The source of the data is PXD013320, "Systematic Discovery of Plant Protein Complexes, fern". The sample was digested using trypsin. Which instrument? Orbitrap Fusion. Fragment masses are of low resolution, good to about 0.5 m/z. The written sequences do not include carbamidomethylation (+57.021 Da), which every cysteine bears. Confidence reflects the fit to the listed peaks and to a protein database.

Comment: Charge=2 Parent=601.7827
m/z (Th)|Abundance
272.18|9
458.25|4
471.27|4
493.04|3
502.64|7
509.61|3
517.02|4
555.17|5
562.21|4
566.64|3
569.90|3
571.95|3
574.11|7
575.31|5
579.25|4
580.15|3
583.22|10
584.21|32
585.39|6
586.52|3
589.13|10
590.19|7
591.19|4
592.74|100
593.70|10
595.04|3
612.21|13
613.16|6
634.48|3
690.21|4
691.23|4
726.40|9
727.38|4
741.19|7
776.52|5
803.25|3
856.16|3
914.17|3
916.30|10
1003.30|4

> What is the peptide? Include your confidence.
QAFDEGPWPR
Conf.: confident

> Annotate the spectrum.
592.74 precursor-H2O(2+)
612.21 y5
272.18 y2
741.19 y6
574.11 b5-NH3
613.16 y5 M+1
555.17 y4
458.25 y3
1003.30 y8
914.17 b8-NH3
856.16 y7

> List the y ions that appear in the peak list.
y2, y3, y4, y5, y6, y7 and y8.